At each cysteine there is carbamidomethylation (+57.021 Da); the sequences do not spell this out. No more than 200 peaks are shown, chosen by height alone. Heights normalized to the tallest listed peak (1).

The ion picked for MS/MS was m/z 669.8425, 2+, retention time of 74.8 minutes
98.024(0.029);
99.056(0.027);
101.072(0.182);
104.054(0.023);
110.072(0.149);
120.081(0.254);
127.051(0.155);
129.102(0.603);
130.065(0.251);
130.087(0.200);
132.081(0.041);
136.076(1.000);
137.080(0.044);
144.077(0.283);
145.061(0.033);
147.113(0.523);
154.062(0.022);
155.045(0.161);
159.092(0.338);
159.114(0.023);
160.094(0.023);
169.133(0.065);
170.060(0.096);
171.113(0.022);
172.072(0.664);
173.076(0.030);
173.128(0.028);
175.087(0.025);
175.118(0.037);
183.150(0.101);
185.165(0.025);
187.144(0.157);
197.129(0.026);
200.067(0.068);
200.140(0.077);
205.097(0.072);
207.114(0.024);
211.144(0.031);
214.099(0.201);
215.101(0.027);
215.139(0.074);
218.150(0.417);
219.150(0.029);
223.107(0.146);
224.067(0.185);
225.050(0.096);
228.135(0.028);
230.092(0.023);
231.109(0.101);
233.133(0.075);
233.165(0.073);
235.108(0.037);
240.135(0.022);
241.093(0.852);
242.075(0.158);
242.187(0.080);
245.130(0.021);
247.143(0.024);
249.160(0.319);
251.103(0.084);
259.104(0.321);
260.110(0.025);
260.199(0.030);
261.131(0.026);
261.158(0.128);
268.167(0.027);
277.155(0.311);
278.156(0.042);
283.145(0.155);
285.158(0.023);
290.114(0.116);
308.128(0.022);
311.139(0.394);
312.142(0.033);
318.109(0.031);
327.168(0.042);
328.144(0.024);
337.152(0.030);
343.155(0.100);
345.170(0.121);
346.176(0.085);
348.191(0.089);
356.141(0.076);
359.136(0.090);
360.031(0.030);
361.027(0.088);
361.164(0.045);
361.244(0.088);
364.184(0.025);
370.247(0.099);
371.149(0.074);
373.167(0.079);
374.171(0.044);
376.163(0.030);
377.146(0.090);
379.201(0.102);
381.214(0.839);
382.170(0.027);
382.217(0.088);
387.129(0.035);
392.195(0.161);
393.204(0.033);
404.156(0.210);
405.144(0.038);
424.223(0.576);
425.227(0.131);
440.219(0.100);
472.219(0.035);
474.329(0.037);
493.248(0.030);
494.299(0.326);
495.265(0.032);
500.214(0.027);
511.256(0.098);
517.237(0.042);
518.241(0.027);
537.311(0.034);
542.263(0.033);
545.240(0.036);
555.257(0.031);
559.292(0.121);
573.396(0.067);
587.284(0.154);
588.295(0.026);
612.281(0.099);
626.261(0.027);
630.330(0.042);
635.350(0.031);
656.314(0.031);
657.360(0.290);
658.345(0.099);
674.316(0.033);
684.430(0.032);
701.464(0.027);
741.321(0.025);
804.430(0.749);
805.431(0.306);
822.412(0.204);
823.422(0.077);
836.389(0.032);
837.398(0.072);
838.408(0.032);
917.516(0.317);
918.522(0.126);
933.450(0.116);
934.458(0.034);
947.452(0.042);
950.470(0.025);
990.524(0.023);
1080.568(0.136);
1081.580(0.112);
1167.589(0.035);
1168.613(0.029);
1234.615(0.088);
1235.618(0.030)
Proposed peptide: NGSYIFYIYAK
Match confidence: 0.99
Modified residues: none
Elemental formula: C66H91N13O17
Mass error: +3.6 ppm
Share of listed intensity explained: 66%
Backbone bonds with an ion: 9 of 10
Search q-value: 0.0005
Taxon: Dreissena polymorpha
Observed mass: 1337.670 Da
Order not shown by the fragments: N1-G2
Fragment ions:
* 147.113 = y1 +K
* 218.150 = y2 +A
* 381.214 = y3 +Y
* 494.299 = y4 +I
* 657.360 = y5 +Y
* 804.430 = y6 +F
* 917.516 = y7 +I
* 1080.568 = y8 +Y
* 172.072 = b2 +NG
* 259.104 = b3 +S
* 129.102 = y1-H2O
* 130.087 = y1-NH3
* 200.140 = y2-H2O
* 364.184 = y3-NH3
* 154.062 = b2-H2O
* 155.045 = b2-NH3
* 241.093 = b3-H2O
* 242.075 = b3-NH3
* 404.156 = b4-H2O
* 405.144 = b4-NH3
* 517.237 = b5-H2O
* 144.077 = a2
* 231.109 = a3
* 127.051 = int. GS-H2O
* 145.061 = int. GS
* 207.114 = int. YA-CO
* 223.107 = int. SY-CO
* 233.165 = int. IF-CO
* 235.108 = int. YA
* 249.160 = int. YI-CO
* 251.103 = int. SY
* 261.158 = int. IF
* 277.155 = int. YI
* 283.145 = int. FY-CO
* 311.139 = int. FY
* 348.191 = int. IYA
* 424.223 = int. YIF
* 440.219 = int. YIY
* 511.256 = int. SYIF
* 537.311 = int. IFYI
* 587.284 = int. YIFY
* 120.081 = immonium F
* 136.076 = immonium Y
* 137.080 = immonium Y iso1
* 173.076 = b2 iso1
* 260.110 = b3 iso1
* 278.156 = int. YI iso1
* 312.142 = int. FY iso1
* 382.217 = y3 iso1
* 425.227 = int. YIF iso1
* 518.241 = b5-H2O iso1
* 805.431 = y6 iso1
* 918.522 = y7 iso1
* 1081.580 = y8 iso1

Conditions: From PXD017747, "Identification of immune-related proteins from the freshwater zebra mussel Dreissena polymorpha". Sample from Dreissena polymorpha. The sample was digested using trypsin. The instrument in this experiment was Q Exactive HF.